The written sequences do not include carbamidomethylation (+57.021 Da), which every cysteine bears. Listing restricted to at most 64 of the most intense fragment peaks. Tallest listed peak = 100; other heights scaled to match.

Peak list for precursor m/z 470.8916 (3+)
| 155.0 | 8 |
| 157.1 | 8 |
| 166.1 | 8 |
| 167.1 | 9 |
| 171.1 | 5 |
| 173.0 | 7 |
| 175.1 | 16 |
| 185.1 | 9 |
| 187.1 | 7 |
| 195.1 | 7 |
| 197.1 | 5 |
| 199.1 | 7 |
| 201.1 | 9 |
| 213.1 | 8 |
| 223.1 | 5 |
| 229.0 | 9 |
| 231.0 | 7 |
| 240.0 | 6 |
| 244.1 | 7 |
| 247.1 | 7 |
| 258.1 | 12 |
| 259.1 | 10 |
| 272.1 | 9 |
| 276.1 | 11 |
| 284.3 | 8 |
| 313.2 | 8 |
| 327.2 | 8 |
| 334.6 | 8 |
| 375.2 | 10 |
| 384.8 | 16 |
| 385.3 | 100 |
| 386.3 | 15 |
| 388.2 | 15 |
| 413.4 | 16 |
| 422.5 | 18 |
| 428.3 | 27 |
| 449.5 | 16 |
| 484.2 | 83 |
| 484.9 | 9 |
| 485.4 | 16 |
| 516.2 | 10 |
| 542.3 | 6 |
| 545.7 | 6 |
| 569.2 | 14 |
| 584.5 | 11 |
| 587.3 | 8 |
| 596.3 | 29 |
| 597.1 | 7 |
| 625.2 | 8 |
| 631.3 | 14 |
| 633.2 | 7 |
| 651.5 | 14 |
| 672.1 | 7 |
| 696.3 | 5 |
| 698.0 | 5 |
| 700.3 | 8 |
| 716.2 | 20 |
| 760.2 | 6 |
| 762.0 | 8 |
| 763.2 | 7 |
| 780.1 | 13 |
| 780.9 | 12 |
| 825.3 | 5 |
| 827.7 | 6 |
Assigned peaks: 276.1 (y2 +EK) | 375.2 (y3 +V) | 780.1 (y6 +EEM[Oxidation]) | 385.3 (b3 +RLD) | 484.2 (b4 +V) | 631.3 (b5 +M[Oxidation]) | 258.1 (y2-H2O) | 386.3 (b3 iso1)
Likeliest peptide: RLDVM[Oxidation]EEM[Oxidation]VEK - 99%
Formula: C57H99N15O22S2
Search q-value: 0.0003
Protein: Placenta-specific protein 9 (PLAC9, Q5JTB6)
Residues: 48-58
Residues the ladder does not order: R1-D3, E6-M8, E10-K11

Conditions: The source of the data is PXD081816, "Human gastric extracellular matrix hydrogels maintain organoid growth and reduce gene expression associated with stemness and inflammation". The sample comes from Homo sapiens. Conditions of this sample: clinical group: normal; extract: chloroform/methanol precipitated protein, tryptic digest. The digest was prepared with trypsin. Source instrument: Orbitrap Eclipse. Fragment tolerance: 0.5 m/z.